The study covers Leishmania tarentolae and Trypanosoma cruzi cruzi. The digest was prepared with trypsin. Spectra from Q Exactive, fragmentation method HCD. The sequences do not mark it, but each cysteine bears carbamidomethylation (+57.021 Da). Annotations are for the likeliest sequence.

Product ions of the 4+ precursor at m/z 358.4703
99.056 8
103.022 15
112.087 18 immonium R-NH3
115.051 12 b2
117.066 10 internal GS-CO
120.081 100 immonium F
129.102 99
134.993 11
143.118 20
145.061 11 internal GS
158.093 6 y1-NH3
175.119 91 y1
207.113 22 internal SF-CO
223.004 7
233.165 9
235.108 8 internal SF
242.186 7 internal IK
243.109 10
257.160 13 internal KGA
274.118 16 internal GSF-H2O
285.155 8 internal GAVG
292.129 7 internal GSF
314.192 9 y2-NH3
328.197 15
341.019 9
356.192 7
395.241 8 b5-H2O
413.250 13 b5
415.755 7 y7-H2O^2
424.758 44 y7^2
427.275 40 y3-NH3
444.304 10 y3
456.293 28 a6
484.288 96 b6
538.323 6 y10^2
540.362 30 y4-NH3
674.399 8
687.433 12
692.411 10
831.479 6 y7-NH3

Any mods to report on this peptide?
No, there is none to report.

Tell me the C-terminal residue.
Arginine, R.

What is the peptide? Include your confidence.
GGIKGAVGSFLLRR
Estimated confidence: confident, 99%

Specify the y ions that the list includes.
y1, y3, y7 and y10.